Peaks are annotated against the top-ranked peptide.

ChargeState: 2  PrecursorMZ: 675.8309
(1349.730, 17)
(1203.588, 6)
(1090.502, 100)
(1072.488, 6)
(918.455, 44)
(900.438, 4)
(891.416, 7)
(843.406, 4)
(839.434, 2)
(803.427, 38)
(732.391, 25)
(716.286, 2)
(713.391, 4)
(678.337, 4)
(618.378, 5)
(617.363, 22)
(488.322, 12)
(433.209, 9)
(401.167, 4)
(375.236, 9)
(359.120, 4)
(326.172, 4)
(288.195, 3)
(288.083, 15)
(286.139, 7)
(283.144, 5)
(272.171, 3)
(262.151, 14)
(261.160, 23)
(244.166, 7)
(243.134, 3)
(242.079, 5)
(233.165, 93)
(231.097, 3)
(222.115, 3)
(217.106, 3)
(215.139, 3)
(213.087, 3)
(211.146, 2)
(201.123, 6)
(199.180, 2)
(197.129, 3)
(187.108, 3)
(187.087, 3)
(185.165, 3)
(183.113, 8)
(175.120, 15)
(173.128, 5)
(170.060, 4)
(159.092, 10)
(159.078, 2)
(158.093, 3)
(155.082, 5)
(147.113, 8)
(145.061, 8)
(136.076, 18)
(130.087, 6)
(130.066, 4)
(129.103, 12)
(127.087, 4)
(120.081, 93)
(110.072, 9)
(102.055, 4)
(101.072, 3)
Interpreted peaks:
1090.502 y9
233.165 a2
120.081 Imm-F
918.455 y8
803.427 y7
732.391 y6
261.160 b2
617.363 y5
288.083 internal D(cam)D
175.120 y1
262.151 y2
488.322 y4
433.209 b3
375.236 y3
183.113 internal LS-H2O
286.139 internal LD(cam)
1072.488 y9-H2O
1203.588 y10
201.123 internal LS
173.128 internal LS-CO
401.167 internal LD(cam)D
359.120 internal D(cam)DA
900.438 y8-H2O
102.055 Imm-E
215.139 internal EL-CO
243.134 internal EL
158.093 y1-NH3
716.286 b6-H2O
Sequence: FLD(cam)DADELLSR
Confidence: 0.90
Runners-up: -
Mods: carbamidomethylation on D3 | Formula: C58H91N15O22 | Intensity explained: 75% | Backbone bonds with an ion: 10 of 10 | Taxon: Sordaria macrospora | Residues whose order the peaks leave open: none

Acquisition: The specimen is from Sordaria macrospora. Sample details: material: mycelium; medium: Sordaria Westergaard's medium with 50 nM biotin and 40 mg/L arginine; time: 4 days growth; treatment: biotin boost 10 µM, 30 min; extract: biotin affinity purification (Strep-Tactin). The peptides result from digestion with trypsin. Which instrument? Q Exactive HF. Processing: isotope clusters collapsed and converted to charge 1; other peaks left as measured.